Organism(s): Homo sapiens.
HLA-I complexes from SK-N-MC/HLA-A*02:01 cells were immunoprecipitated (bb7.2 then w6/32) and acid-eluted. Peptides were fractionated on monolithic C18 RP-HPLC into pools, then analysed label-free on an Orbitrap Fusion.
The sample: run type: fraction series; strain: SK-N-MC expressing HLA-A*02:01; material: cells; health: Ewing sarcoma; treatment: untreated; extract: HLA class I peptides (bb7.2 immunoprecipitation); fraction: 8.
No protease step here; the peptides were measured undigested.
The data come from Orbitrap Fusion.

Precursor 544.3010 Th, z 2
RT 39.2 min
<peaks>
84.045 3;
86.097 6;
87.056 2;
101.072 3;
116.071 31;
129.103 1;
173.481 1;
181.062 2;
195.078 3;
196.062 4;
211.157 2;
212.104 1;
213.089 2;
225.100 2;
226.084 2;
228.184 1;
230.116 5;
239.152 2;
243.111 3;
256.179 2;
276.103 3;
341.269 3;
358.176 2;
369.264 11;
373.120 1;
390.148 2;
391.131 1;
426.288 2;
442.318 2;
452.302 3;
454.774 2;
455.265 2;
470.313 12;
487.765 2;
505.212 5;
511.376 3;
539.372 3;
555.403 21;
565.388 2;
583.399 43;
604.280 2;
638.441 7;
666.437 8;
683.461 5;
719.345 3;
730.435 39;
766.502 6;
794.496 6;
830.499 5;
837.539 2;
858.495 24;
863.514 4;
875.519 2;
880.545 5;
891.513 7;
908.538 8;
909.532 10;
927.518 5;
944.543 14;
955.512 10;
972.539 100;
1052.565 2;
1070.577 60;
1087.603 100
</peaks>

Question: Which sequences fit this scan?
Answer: RVITIM[+15.9949]QNP
ID confidence: almost certain, 99%
Other contenders: -

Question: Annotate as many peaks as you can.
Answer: {"1087.603": "precursor", "972.539": "b8", "583.399": "b5", "730.435": "b6", "116.071": "y1", "858.495": "b7", "555.403": "a5", "944.543": "a8", "470.313": "b4", "369.264": "b3", "955.512": "b8-17", "666.437": "b6-64", "908.538": "b8-64", "86.097": "imm L/I", "794.496": "b7-64", "830.499": "a7", "505.212": "y4", "230.116": "y2", "243.111": "int QN", "719.345": "y6", "341.269": "a3", "452.302": "b4-18", "101.072": "imm Q", "276.103": "int M[+15.9949]Q", "84.045": "imm Q-17", "358.176": "y3", "390.148": "int M[+15.9949]QN", "213.089": "y2-17", "442.318": "a4", "256.179": "b2", "565.388": "b5-18", "239.152": "b2-17", "87.056": "imm N", "212.104": "y2-18", "228.184": "a2"}

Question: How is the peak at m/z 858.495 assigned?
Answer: At m/z 858.495: b7, corresponding to the first 7 residues (RVITIMQ), charge 1+.

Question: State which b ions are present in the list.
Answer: b2, b3, b4, b5, b6, b7 and b8.